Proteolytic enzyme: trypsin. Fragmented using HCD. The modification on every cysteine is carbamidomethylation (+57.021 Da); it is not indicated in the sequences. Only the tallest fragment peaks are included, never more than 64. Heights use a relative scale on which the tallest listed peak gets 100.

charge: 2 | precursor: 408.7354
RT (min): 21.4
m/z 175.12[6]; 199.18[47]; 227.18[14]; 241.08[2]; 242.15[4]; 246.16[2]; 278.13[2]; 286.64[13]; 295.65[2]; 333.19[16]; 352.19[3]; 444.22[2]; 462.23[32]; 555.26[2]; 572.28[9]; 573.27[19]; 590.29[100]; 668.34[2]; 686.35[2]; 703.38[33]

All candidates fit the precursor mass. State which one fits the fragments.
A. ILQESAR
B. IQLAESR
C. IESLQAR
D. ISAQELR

Best fit: A

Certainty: near certain, 99%
Assigned peaks: y5 = 590.29 | a2 = 199.18 | y6 = 703.38 | y4 = 462.23 | y5-NH3 = 573.27 | y3 = 333.19 | b2 = 227.18 | y5-H2O++ = 286.64 | y5-H2O = 572.28 | y1 = 175.12 | int(LQ) = 242.15 | y6++ = 352.19 | y2 = 246.16 | y4-H2O = 444.22 | y5++ = 295.65 | y6-NH3 = 686.35